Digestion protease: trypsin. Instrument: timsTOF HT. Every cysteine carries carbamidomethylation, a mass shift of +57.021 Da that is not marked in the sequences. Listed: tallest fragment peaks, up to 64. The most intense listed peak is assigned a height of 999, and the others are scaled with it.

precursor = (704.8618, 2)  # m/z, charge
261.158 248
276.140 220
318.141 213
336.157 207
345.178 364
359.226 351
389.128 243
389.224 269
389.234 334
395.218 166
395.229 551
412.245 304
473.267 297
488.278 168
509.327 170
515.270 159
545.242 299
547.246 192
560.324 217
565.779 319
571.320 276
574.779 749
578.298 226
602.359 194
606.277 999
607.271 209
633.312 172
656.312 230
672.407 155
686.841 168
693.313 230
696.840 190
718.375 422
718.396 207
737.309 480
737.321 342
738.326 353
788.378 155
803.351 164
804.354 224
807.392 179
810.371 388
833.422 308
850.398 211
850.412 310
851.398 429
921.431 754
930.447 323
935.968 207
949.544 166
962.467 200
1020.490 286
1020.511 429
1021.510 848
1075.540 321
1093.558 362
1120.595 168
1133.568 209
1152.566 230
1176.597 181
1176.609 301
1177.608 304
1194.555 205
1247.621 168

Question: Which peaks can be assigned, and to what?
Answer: 261.158 -> b2, 389.128 -> int(MPC), 389.224 -> b3, 488.278 -> b4, 574.779 -> y10^2, 606.277 -> y5, 672.407 -> b6, 737.309 -> y6, 850.398 -> y7, 921.431 -> y8, 1020.511 -> y9

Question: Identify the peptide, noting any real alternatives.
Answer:
1. IFQVAIMPCMAK: 99%

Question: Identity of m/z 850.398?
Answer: The peak at m/z 850.398 is y7: the last 7 residues (IMPCMAK), charge 1+.

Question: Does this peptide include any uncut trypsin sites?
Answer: It has none.

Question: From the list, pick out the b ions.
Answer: b2, b3, b4 and b6.